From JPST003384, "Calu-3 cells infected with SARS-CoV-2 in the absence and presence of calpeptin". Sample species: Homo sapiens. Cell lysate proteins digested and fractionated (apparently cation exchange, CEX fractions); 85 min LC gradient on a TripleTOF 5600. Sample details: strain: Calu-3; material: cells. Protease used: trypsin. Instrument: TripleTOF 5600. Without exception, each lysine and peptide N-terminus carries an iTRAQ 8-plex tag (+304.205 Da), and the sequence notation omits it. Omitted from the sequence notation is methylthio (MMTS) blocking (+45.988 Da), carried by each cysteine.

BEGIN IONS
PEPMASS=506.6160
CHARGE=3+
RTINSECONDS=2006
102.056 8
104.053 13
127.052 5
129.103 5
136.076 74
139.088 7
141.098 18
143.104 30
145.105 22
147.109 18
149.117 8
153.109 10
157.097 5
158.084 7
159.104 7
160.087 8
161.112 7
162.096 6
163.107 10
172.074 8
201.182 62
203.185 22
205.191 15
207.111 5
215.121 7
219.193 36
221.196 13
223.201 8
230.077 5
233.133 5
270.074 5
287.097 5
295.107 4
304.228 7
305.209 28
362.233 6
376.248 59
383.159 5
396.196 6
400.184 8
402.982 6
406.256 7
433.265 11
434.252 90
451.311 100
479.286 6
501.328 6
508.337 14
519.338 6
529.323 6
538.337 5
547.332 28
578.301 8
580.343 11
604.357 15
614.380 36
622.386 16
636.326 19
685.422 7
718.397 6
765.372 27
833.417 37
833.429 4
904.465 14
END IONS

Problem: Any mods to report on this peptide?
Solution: No reportable modification.

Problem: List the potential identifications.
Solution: ELGNDAYK (99%)

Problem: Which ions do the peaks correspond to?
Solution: 451.311 = y_1, 614.380 = y_2, 685.422 = y_3, 434.252 = b_1, 547.332 = b_2, 604.357 = b_3, 718.397 = b_4, 833.429 = b_5, 904.465 = b_6, 529.323 = b_2-H2O, 406.256 = a_1, 519.338 = a_2, 287.097 = internal GND, 400.184 = internal LGND, 102.056 = imm E, 136.076 = imm Y, 305.209 = tag ion

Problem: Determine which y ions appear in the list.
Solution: y1, y2 and y3.

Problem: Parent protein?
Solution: Stress-induced-phosphoprotein 1 (STIP1, P31948), residues 230 to 237.

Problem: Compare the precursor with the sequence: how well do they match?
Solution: The error is -5.6 ppm, given a calculated m/z of 506.6188.